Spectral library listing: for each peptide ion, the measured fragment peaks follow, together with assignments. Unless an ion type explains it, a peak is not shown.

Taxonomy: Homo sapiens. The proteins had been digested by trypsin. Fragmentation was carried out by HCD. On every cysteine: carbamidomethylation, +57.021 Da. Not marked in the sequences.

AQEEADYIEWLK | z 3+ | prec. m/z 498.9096
[
102.056 / 11% [immonium E];
129.103 / 21% [y1-18];
130.087 / 17% [y1-17];
136.076 / 100% [immonium Y];
147.113 / 28% [y1];
159.092 / 18% [immonium W];
183.077 / 11% [b2-17];
200.104 / 20% [b2];
241.083 / 10% [int EE-18];
243.135 / 8% [int IE];
259.093 / 6% [int EE];
260.198 / 23% [y2];
288.135 / 8% [int EW-28];
298.120 / 6% [int EW-18];
312.120 / 10% [b3-17];
316.131 / 14% [int EW];
329.147 / 14% [b3];
429.214 / 11% [int IEW];
445.157 / 6% [int EEAD];
446.277 / 18% [y3];
458.189 / 8% [b4];
529.227 / 6% [b5];
557.310 / 17% [y4-18];
575.320 / 52% [y4];
644.253 / 9% [b6];
688.405 / 26% [y5];
851.467 / 7% [y6]
]
Conf.: 99%

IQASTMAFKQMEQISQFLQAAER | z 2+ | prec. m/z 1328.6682
[
242.149 / 37% [b2];
276.171 / 6% [int FK];
313.187 / 22% [b3];
375.199 / 16% [y3];
391.165 / 6% [int ASTM];
446.236 / 17% [y4];
574.293 / 22% [y5];
685.331 / 7% [b7-18];
687.382 / 18% [y6];
834.445 / 25% [y7];
850.414 / 6% [b8];
962.504 / 7% [y8];
1049.536 / 72% [y9];
1088.549 / 8% [b10-18];
1106.560 / 19% [b10];
1162.612 / 31% [y10];
1172.578 / 6% [y20(2+)];
1208.102 / 7% [y21(2+)];
1290.687 / 34% [y11];
1320.151 / 26% [prec-17(2+)];
1419.715 / 47% [y12];
1550.762 / 72% [y13];
1660.810 / 20% [y14-18];
1661.806 / 27% [y14-17];
1678.823 / 100% [y14];
1806.911 / 78% [y15];
1953.973 / 46% [y16];
2025.040 / 45% [y17];
2156.064 / 21% [y18];
2415.206 / 6% [y21]
]
Conf.: 99%

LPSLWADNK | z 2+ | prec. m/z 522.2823
[
84.081 / 21% [immonium K-17];
86.097 / 100% [immonium L/I];
129.102 / 30% [y1-18];
130.087 / 11% [y1-17];
147.113 / 20% [y1];
157.097 / 9% [int PS-28];
159.092 / 10% [immonium W];
167.081 / 6% [int PS-18];
173.129 / 7% [int SL-28];
183.149 / 13% [a2];
185.092 / 15% [int PS];
201.123 / 8% [int SL];
211.144 / 9% [b2];
244.130 / 6% [y2-17];
261.156 / 25% [y2];
280.165 / 9% [b3-18];
298.176 / 11% [b3];
447.220 / 12% [y4];
465.739 / 8% [y8(2+)];
633.299 / 18% [y5];
670.322 / 5% [int PSLWAD];
746.383 / 9% [y6];
833.415 / 19% [y7];
930.470 / 7% [y8]
]
Conf.: 99%

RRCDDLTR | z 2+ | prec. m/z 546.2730
[
112.087 / 6% [immonium R-17];
157.109 / 10% [y1-18];
175.119 / 28% [y1];
313.210 / 11% [b2];
352.150 / 9% [b5(2+)];
389.251 / 41% [y3];
468.222 / 21% [y7(2+)];
487.252 / 7% [y4-17];
504.278 / 36% [y4];
537.267 / 50% [prec-18(2+)];
537.760 / 100% [prec-17(2+)];
571.239 / 9% [b4-17];
588.266 / 12% [b4];
602.278 / 5% [y5-17];
619.305 / 5% [y5];
686.267 / 12% [b5-17];
703.295 / 9% [b5];
779.336 / 6% [y6]
]
Conf.: 99%